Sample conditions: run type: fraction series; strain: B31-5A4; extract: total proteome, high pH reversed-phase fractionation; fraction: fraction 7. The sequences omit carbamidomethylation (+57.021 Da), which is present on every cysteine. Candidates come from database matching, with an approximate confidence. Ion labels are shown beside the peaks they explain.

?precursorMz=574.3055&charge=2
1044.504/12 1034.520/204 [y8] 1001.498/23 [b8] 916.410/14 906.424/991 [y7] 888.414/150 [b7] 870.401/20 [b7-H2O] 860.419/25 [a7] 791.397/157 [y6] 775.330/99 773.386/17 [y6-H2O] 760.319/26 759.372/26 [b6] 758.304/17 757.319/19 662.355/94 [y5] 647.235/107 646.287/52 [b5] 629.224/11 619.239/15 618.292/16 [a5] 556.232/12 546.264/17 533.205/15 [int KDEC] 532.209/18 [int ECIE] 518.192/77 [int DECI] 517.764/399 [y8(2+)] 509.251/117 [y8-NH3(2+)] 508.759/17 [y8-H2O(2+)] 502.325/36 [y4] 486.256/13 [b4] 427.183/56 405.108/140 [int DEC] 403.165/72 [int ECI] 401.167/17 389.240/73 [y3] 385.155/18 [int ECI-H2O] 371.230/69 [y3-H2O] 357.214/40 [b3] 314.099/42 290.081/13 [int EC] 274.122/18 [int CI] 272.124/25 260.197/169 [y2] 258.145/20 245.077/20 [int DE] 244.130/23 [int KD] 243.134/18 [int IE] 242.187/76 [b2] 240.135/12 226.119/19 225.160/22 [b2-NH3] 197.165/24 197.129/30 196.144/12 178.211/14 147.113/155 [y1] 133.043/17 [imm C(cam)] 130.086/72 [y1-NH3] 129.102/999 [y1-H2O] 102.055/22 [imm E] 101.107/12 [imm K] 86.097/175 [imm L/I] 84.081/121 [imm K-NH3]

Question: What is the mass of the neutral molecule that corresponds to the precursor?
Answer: 1146.596 Da, obtained as 2 × (m/z − 1.00728).

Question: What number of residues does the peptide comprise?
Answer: The peptide is 9 residues long.

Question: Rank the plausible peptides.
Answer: IKDECIELK, 99%

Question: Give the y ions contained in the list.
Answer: y1, y2, y3, y4, y5, y6, y7 and y8.